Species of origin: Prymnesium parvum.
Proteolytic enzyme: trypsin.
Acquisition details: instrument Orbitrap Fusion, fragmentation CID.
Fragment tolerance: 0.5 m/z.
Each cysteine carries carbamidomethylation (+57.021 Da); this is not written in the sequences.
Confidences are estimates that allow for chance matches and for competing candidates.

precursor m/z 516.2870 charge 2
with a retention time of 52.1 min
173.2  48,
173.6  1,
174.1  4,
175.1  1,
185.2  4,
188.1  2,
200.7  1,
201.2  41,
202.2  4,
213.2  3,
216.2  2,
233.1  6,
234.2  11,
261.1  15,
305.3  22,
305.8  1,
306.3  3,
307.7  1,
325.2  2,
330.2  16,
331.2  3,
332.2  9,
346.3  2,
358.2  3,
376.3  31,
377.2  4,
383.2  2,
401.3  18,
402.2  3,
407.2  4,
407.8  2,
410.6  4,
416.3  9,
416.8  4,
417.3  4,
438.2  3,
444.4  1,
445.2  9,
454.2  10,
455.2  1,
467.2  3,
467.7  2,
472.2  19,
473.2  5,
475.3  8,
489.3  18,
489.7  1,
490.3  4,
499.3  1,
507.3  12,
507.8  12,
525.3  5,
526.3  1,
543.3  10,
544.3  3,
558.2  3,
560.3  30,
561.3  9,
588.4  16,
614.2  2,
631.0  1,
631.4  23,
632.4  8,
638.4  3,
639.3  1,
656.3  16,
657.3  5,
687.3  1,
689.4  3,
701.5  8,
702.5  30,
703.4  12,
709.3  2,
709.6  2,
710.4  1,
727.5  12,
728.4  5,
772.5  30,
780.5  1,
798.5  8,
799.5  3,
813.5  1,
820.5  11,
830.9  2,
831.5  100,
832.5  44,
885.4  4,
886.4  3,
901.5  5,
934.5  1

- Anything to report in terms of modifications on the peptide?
  No modification to report.

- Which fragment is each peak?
  y2 +SK 234.2 | y3 +A 305.3 | y4 +A 376.3 | y5 +I 489.3 | y6 +A 560.3 | y7 +A 631.4 | y8 +A 702.5 | y9 +E 831.5 | y9^2 416.3 | b2 +SI 201.2 | b3 +E 330.2 | b4 +A 401.3 | b5 +A 472.2 | b6 +A 543.3 | b7 +I 656.3 | b8 +A 727.5 | b9 +A 798.5 | b10 +S 885.4 | y4-H2O 358.2 | b4-H2O 383.2 | b5-H2O 454.2 | b6-H2O 525.3 | b7-H2O 638.4 | a2 173.2 | parent-H2O^2 507.3 | y4 iso1 377.2 | b4 iso1 402.2 | b5-H2O iso1 455.2 | b5 iso1 473.2 | b6-H2O iso1 526.3 | b6 iso1 544.3 | y6 iso1 561.3 | y7 iso1 632.4 | b7-H2O iso1 639.3 | b7 iso1 657.3 | y8 iso1 703.4 | b8 iso1 728.4 | b9 iso1 799.5 | y9 iso1 832.5

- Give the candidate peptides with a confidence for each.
  SIEAAAIAASK 99%

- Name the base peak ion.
  Ion: y9. m/z: 831.5. Corresponds to the last 9 residues (EAAAIAASK), charge 1+.